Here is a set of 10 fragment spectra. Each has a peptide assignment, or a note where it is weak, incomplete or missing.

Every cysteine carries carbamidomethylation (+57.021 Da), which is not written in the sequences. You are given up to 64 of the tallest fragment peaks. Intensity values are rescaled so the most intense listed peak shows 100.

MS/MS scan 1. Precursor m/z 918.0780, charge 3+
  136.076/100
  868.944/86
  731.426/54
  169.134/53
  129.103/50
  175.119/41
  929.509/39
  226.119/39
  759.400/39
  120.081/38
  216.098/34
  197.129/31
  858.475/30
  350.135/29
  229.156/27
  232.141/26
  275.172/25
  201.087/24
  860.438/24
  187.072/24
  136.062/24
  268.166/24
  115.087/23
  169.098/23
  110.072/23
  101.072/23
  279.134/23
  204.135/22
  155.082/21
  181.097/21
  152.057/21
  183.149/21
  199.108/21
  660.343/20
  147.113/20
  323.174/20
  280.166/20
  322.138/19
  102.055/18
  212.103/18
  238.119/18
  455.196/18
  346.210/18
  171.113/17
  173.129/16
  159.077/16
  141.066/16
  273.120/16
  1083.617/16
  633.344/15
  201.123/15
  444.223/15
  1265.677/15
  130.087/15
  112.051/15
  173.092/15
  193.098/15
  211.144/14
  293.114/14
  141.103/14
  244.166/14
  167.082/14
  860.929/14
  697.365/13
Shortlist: {"ADSQADNSQEETIGT(ph)PVAVVENAAAGK": "80%", "ADS(ph)QADNSQEETIGTPVAVVENAAAGK": "5%"}
Same sequence; the site is what is uncertain.
From protein: ADF-H domain-containing protein (NCU00432, U9W3H7); Residues: 559-585
Peak labels, taking the likeliest candidate: imm Q at 101.072, imm E at 102.055, y1-H2O at 129.103, y1-NH3 at 130.087, y1 at 147.113, a2 at 159.077, b2 at 187.072, y2 at 204.135, y3 at 275.172, y4 at 346.210, y14-H3PO4^2 at 633.344, y8 at 759.400, y9 at 858.475, y10 at 929.509

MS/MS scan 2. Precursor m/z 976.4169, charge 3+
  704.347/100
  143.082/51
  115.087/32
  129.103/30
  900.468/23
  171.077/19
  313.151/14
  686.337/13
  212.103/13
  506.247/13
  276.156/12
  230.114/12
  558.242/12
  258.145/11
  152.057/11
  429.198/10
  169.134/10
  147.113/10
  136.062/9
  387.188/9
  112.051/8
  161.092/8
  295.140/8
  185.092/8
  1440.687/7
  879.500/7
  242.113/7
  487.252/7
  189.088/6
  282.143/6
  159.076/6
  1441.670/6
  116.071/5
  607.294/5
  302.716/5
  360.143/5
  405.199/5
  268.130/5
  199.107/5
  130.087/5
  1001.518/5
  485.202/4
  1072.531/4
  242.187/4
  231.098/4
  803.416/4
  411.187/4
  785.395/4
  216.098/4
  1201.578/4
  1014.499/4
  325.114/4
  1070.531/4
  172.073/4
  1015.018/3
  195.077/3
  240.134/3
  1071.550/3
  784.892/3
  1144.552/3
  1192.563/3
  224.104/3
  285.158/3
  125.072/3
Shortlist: {"AASTNGSDSSATLKAS(ph)TES(ph)TPVPTTEEK": "15%", "AASTNGSDSSATLKAST(ph)ES(ph)TPVPTTEEK": "10%", "AASTNGS(ph)DSSATLKASTES(ph)TPVPTTEEK": "5%", "AASTNGSDS(ph)SATLKASTES(ph)TPVPTTEEK": "5%"}
Same sequence; the site is what is uncertain.
Peak labels, taking the likeliest candidate: a2 at 115.087, b2-H2O at 125.072, y1-H2O at 129.103, y1-NH3 at 130.087, b2 at 143.082, y1 at 147.113, AS internal at 159.076, ST-CO internal at 161.092, ST-H2O internal at 171.077, NG internal at 172.073, ST internal at 189.088, TP internal at 199.107, b3-H2O at 212.103, TN internal at 216.098, b3 at 230.114, TE internal at 231.098, LK internal at 242.187, y2-H2O at 258.145, y2 at 276.156, b4-H2O at 313.151, TEE internal at 360.143, y3-H2O at 387.188, y3 at 405.199, PTTE internal at 429.198, b6-NH3 at 485.202, y4 at 506.247, PTTEE internal at 558.242, y5 at 607.294, y6-H2O at 686.337, y6 at 704.347, y7 at 803.416, y8 at 900.468, y9 at 1001.518, y10-H3PO4 at 1070.531

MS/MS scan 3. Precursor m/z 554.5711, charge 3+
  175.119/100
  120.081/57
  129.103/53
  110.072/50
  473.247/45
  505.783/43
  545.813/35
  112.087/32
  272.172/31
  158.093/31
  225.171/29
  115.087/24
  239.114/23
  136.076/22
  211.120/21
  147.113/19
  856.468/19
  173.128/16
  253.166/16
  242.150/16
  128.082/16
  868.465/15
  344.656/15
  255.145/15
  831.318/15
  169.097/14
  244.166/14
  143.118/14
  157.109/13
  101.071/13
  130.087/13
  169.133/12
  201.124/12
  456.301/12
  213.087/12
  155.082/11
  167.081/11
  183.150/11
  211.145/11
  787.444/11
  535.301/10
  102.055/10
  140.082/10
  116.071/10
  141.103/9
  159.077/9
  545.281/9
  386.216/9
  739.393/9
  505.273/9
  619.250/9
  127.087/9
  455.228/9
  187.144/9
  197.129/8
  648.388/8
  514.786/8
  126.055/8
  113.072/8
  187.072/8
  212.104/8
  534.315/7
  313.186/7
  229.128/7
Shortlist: {"DRDYS(ph)PDFISGPGR": "90%"}
Modified residues: phosphorylation on S5; From protein: Uncharacterized protein (NCU06773, Q1K8Z6); Residues: 29-42; Stretches of unproven order: D1-I9, G11-G13
Peak labels: imm R-NH3 at 112.087, imm F at 120.081, imm Y at 136.076, y1-H2O at 157.109, y1-NH3 at 158.093, y1 at 175.119, GPG internal at 212.104, y4 at 386.216, y5-H2O at 455.228, y5 at 473.247, b5-H3PO4 at 619.250, b7-H3PO4 at 831.318

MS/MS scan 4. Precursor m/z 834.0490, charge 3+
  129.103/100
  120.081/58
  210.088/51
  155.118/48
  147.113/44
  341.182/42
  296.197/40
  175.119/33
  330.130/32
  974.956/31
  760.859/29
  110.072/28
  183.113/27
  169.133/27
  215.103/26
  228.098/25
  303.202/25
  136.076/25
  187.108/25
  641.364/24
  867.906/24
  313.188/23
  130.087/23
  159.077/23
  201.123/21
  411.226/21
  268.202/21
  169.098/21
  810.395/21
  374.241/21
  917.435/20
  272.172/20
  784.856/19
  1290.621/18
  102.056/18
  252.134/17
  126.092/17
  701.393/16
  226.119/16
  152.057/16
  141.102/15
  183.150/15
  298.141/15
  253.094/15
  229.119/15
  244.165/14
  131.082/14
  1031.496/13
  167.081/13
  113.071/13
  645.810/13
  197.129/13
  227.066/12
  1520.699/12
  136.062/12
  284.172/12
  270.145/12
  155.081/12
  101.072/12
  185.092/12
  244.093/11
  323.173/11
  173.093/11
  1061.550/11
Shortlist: {"ASS(ph)LLDVDVTEGGDKDDESLAGVK": "90%", "AS(ph)SLLDVDVTEGGDKDDESLAGVK": "10%"}
Same sequence; the site is what is uncertain.
Modified residues: phosphorylation on S3; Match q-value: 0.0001; From protein: phosphatidylinositol-3,4,5-trisphosphate 3-phosphatase (NCU06969, Q7SAI0); Residues: 672-695; Stretches of unproven order: A1-S2, S3-L4, T10-E11, G12-D14, K15-S19, G22-V23
Peak labels, taking the likeliest candidate: imm E at 102.056, y1-H2O at 129.103, y1-NH3 at 130.087, a2 at 131.082, y1 at 147.113, b2 at 159.077, b3-H3PO4 at 228.098, EGG internal at 244.093, y5^2 at 244.165, y3 at 303.202, DVD internal at 330.130, b4-H3PO4 at 341.182, y4 at 374.241, y13^2 at 645.810, y15^2 at 760.859, y16^2 at 810.395, y17^2 at 867.906, y18^2 at 917.435, y19^2 at 974.956, y20^2 at 1031.496, y10 at 1061.550, y13 at 1290.621, y15 at 1520.699

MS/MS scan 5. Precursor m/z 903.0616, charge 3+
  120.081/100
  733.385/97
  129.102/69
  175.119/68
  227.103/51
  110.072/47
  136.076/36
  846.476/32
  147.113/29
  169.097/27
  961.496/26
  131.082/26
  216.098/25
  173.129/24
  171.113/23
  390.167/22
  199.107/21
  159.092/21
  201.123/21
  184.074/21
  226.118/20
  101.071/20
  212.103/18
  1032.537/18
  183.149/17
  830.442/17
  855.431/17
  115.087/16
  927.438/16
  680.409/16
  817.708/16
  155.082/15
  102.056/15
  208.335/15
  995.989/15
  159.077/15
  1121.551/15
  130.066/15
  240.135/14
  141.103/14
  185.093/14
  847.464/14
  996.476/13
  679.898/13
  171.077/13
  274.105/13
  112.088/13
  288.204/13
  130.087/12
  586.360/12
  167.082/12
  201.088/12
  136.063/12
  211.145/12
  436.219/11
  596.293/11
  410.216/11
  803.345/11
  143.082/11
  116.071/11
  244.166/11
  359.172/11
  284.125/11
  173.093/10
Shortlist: {"SAPEYAHSGPSTWS(ph)HADIPSLSSSR": "45%", "SAPEYAHSGPS(ph)TWSHADIPSLSSSR": "15%", "SAPEYAHSGPST(ph)WSHADIPSLSSSR": "15%", "SAPEYAHS(ph)GPSTWSHADIPSLSSSR": "10%"}
Same sequence; the site is what is uncertain.
From protein: Hormone-sensitive lipase (NCU06809, Q7RV33); Residues: 416-440
Peak labels, taking the likeliest candidate: imm E at 102.056, imm H at 110.072, imm R-NH3 at 112.088, a2 at 131.082, imm Y at 136.076, b2 at 159.077, imm W at 159.092, y1 at 175.119, PEY internal at 390.167, y4 at 436.219, y7 at 733.385, y8 at 846.476, y16-H3PO4^2 at 855.431, y18-H3PO4^2 at 927.438, y9 at 961.496, y19-H3PO4^2 at 995.989, y10 at 1032.537

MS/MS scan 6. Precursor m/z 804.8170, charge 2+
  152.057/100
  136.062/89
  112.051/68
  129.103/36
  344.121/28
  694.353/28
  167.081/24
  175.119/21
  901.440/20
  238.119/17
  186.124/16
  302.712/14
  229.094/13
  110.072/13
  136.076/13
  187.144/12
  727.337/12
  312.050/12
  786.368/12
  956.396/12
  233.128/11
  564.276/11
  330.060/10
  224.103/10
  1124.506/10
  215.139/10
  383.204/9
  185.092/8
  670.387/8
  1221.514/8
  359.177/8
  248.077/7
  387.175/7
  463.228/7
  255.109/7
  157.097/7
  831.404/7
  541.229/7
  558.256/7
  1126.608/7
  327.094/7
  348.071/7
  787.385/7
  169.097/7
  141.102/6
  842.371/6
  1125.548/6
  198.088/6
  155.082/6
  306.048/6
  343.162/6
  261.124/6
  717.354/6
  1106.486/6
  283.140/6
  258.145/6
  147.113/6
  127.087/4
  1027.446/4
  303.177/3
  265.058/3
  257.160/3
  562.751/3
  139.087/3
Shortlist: {"YGPS(ph)PANDYTSGSGR": "90%"}
Modified residues: phosphorylation on S4; From protein: MARVEL domain-containing protein (NCU03735, Q1K7X4); Residues: 180-194; Stretches of unproven order: Y1-S4, S11-G14
Peak labels: imm Y at 136.076, y1 at 175.119, y5 at 463.228, y11^2 at 562.751, y6 at 564.276, y7 at 727.337, y8 at 842.371, y9 at 956.396, y10 at 1027.446, y11-H2O at 1106.486, y11 at 1124.506

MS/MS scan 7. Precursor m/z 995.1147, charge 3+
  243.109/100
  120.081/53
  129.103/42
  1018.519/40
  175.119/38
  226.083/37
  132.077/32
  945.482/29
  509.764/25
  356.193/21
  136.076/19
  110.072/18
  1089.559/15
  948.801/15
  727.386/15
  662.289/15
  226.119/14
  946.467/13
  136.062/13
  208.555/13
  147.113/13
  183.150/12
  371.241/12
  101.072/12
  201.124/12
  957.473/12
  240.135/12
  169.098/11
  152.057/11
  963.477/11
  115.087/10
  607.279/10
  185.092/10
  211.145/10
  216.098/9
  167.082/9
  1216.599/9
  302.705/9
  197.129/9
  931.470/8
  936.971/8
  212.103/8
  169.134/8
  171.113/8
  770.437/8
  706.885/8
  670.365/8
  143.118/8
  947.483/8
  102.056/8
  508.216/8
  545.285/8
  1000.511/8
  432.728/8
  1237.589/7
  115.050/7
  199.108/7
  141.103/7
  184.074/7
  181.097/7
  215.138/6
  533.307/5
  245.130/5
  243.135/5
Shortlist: {"NQIPTDGHAT(ph)PTGS(ph)PFIAPGHGHGTVTR": "40%", "NQIPT(ph)DGHAT(ph)PTGSPFIAPGHGHGTVTR": "15%", "NQIPT(ph)DGHATPTGS(ph)PFIAPGHGHGTVTR": "15%", "NQIPTDGHATPT(ph)GS(ph)PFIAPGHGHGTVTR": "10%"}
Same sequence; the site is what is uncertain.
Peak labels, taking the likeliest candidate: imm Q at 101.072, imm H at 110.072, imm F at 120.081, AP-CO internal at 141.103, AP internal at 169.098, PT-CO internal at 171.113, y1 at 175.119, PT-H2O internal at 181.097, IP-CO internal at 183.150, PT internal at 199.108, TV internal at 201.124, IP internal at 211.145, b2-NH3 at 226.083, APG internal at 226.119, b2 at 243.109, PF internal at 245.130, b3 at 356.193, y8^2 at 432.728, PTDGH internal at 508.216, y10^2 at 509.764, y5 at 533.307, y11^2 at 545.285, y6 at 670.365, y7 at 727.386, y10-H2O at 1000.511, y10 at 1018.519, y11 at 1089.559

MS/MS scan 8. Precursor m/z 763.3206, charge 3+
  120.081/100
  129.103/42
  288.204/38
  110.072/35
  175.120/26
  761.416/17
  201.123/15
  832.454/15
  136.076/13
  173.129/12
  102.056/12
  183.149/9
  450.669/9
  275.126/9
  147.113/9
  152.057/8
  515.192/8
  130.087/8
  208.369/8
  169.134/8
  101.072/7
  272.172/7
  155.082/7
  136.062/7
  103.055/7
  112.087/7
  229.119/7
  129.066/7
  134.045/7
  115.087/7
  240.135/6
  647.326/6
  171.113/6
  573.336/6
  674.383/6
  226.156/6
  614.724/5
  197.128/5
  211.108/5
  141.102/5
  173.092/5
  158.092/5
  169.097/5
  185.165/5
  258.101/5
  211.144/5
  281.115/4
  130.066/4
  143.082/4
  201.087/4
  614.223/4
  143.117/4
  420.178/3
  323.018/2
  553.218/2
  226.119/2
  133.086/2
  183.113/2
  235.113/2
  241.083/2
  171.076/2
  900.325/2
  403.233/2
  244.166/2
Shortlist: {"HHYDYS(ph)DEESLASTGIDIR": "95%"}
Modified residues: phosphorylation on S6; From protein: Uncharacterized protein (NCU02972, Q1K949); Residues: 8-26; Stretches of unproven order: Y3-D4, Y5-L11, G15-I16
Peak labels: imm E at 102.056, imm H at 110.072, imm R-NH3 at 112.087, imm Y at 136.076, y1-NH3 at 158.092, y1 at 175.120, b2 at 275.126, y2 at 288.204, y3 at 403.233, b3-H2O at 420.178, b7-H3PO4^2 at 450.669, b8-H3PO4^2 at 515.192, b4 at 553.218, y5 at 573.336, y6 at 674.383, y7 at 761.416, y8 at 832.454, b7-H3PO4 at 900.325

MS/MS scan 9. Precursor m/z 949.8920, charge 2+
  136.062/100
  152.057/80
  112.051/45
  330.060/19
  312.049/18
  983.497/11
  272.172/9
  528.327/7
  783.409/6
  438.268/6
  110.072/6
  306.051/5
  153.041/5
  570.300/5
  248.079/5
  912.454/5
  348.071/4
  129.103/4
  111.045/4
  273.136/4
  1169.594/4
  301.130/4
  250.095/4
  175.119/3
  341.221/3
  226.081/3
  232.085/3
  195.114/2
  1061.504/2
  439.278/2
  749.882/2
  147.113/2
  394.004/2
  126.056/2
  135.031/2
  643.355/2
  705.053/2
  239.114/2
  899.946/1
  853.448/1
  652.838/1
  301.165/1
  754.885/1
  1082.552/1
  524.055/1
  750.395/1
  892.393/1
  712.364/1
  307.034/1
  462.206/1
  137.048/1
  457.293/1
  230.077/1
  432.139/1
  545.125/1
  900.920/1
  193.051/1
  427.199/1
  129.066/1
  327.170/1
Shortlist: {"ASNDDESVAEAS(ph)DAGKPR": "90%"}
Modified residues: phosphorylation on S12; From protein: RNA binding effector protein Scp160 (NCU03897, V5IM50); Residues: 812-829; Stretches of unproven order: A1-S12, G15-K16
Peak labels: y1 at 175.119, y2 at 272.172, y4-H2O at 439.278, y4 at 457.293, y5 at 528.327, y6 at 643.355, y8-H3PO4 at 783.409, parent-H3PO4^2 at 900.920, y9-H3PO4 at 912.454, y10-H3PO4 at 983.497, y11-H3PO4 at 1082.552, y12-H3PO4 at 1169.594

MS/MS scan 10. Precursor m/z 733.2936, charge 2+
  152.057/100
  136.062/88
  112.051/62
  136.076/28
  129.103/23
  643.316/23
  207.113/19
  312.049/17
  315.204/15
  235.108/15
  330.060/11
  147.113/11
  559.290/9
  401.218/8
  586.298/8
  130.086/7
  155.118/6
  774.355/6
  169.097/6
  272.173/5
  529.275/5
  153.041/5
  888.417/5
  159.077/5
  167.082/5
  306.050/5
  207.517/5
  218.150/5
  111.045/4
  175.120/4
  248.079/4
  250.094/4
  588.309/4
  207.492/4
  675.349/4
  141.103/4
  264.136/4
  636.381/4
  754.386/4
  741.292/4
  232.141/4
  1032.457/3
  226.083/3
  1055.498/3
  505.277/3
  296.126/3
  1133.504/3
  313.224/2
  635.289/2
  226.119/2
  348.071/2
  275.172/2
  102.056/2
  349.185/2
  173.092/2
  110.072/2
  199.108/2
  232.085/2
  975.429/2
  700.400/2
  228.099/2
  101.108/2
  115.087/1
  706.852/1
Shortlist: {"YATGSNMGGGAGS(ph)GAK": "99%"}
Modified residues: phosphorylation on S13; From protein: GTPase Ras2p (NCU06111, Q7S5H7); Residues: 171-186; Stretches of unproven order: Y1-A2, T3-M7, G8-S13
Peak labels: imm K at 101.108, y1-H2O at 129.103, y1-NH3 at 130.086, imm Y at 136.076, y1 at 147.113, a2 at 207.113, y2 at 218.150, b2 at 235.108, y3 at 275.172, y5-H3PO4 at 401.218, y7-H3PO4 at 529.275, y8-H3PO4 at 586.298, y9-H3PO4 at 643.316, y9 at 741.292, y10-H3PO4 at 774.355, y12-H3PO4 at 975.429, y13-H3PO4 at 1032.457, y14-H3PO4 at 1133.504

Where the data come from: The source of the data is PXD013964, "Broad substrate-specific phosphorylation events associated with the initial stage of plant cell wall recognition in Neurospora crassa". The sample derives from Neurospora crassa. Protease: trypsin. Tandem mass spectra were obtained on Q Exactive.